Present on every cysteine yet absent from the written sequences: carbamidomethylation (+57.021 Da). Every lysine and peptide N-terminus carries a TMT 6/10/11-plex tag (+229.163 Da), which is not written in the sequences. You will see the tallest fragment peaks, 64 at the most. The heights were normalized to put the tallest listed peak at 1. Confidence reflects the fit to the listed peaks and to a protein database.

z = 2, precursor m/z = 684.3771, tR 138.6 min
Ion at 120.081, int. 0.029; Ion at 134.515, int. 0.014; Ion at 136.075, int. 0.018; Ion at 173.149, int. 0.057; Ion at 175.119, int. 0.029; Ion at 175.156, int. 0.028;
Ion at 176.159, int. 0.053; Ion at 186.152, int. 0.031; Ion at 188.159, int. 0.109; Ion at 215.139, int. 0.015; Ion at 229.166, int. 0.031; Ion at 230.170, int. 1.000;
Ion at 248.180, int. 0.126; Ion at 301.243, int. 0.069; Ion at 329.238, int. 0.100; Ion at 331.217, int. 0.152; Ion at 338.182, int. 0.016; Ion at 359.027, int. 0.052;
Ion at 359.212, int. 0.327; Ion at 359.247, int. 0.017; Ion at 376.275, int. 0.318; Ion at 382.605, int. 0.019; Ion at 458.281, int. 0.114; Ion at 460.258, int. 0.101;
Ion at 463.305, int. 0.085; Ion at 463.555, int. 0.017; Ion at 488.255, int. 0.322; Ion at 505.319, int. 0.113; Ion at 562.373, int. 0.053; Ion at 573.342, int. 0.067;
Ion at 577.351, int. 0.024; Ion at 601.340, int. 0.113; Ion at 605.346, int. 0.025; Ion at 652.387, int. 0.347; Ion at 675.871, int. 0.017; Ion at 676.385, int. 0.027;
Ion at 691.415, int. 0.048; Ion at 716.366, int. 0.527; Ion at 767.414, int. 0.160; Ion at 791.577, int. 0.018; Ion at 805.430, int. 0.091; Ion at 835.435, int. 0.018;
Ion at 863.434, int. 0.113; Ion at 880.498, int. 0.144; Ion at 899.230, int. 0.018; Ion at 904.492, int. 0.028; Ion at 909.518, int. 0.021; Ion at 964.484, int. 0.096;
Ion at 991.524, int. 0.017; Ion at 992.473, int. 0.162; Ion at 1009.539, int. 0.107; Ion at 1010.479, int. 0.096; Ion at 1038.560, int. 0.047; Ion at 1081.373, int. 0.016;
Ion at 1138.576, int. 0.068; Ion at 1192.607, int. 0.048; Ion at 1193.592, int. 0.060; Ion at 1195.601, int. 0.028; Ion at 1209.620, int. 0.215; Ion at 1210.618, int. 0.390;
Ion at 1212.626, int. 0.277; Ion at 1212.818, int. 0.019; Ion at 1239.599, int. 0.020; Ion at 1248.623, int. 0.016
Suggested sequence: EEIDFEK
Certainty: 0.99
Chemical formula: C56[13C]8H100N10[15N]2O20 | Calculated monoisotopic mass: 1366.7386 Da | Precursor mass error: +0.8 ppm | Cleavages seen: 6 of 6 | Protein match: Superkiller complex protein 2 (SKIC2, Q15477)
Identified fragments: F immonium = 120.081 | cleaved tag = 230.170 | a1 = 331.217 | b1 = 359.212 | y1-NH3 = 359.247 | y1 = 376.275 | a2 = 460.258 | b2 = 488.255 | y2 = 505.319 | a3 = 573.342 | b3 = 601.340 | y3 = 652.387 | b4 = 716.366 | y4 = 767.414 | a5 = 835.435 | b5 = 863.434 | y5 = 880.498 | a6 = 964.484 | y6-H2O = 991.524 | b6 = 992.473 | y6 = 1009.539

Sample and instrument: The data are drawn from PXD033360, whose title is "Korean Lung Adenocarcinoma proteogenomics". The specimen is from Homo sapiens. Experimental condition: material: lung tissue; clinical group: never-smoker lung adenocarcinoma without EGFR or ALK alteration; extract: tryptic peptides, high-pH reversed-phase fraction, global proteome; fraction: 17. Proteins were cut into peptides with trypsin. The mass spectrometer used was Q Exactive, with HCD as the fragmentation method.